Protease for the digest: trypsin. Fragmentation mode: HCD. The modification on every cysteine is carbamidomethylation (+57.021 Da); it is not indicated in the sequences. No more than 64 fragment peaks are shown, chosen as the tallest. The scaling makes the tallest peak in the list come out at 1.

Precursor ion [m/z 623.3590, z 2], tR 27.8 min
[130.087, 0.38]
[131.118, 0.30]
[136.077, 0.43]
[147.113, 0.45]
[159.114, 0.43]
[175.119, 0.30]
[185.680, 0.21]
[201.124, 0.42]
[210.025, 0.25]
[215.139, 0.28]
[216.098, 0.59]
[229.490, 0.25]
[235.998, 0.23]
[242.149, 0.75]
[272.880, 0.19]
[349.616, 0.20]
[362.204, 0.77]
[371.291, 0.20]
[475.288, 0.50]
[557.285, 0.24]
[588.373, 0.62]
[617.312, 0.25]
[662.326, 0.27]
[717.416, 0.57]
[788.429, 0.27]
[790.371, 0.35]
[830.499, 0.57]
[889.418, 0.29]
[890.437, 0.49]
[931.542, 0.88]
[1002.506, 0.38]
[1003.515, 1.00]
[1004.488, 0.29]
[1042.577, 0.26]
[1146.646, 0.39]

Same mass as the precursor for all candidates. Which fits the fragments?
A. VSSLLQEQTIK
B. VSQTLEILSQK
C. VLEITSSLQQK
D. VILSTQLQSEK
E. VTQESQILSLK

Selected: B, VSQTLEILSQK. Matching b and y ions: 2 for A, 8 for B, 2 for C, 2 for D and 3 for E.

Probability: 99%
Fragment assignments: 130.087 y1-NH3 | 147.113 y1 | 159.114 a2 | 201.124 internal-LS | 215.139 internal-TL | 216.098 internal-SQ | 362.204 y3 | 475.288 y4 | 588.373 y5 | 717.416 y6 | 830.499 y7 | 931.542 y8 | 1042.577 y9-NH3 | 1146.646 y10